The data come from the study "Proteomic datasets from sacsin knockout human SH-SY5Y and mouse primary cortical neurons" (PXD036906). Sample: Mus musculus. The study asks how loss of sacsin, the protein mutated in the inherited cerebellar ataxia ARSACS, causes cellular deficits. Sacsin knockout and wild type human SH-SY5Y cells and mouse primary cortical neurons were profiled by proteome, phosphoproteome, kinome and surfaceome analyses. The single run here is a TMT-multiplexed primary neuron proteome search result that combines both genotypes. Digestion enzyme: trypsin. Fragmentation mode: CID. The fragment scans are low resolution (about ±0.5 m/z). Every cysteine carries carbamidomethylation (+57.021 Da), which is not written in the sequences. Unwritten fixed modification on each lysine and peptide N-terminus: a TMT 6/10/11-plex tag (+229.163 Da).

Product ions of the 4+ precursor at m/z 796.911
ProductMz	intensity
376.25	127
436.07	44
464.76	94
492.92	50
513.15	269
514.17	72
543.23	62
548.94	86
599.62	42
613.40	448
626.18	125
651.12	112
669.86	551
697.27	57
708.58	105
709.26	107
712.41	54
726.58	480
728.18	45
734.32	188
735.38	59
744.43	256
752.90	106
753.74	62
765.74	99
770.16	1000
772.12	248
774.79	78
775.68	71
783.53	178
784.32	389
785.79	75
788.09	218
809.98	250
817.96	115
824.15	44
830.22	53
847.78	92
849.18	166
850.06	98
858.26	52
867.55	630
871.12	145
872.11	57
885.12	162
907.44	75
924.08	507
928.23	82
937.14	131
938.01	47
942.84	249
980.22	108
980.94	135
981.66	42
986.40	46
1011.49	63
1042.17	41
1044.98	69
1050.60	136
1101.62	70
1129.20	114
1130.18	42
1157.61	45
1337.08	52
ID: YILDHGPAELLDMADSETGETALHK
Reliability: very high, 99%
Modified residues: only the fixed ones; Formula: C134[13C]8H224N32[15N]2O46S; Calculated mass: 3183.6164 Da; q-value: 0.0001
Assignments: y1 = 376.25; b5++ = 436.07; b6++ = 464.76; y7++ = 492.92; y2 = 513.15; y2 isotope = 514.17; y8++ = 543.23; b8++ = 548.94; b9++ = 613.40; y3 = 626.18; y10++ = 651.12; b10++ = 669.86; y4 = 697.27; b11++ = 726.58; b4 = 734.32; b4 isotope = 735.38; y12++ = 744.43; y19+++ = 752.90; y20+++ = 772.12; b12-H2O++ = 774.79; b12++ = 784.32; y13++ = 809.98; y21+++ = 817.96; b13++ = 849.18; y14-H2O++ = 858.26; y14++ = 867.55; b5 = 871.12; b5 isotope = 872.11; b14++ = 885.12; y15++ = 924.08; b6 = 928.23; b24+++ = 937.14; b15++ = 942.84; y16++ = 980.94; y17++ = 1044.98; b17++ = 1050.60; y19++ or b19++ = 1129.20; y20++ = 1157.61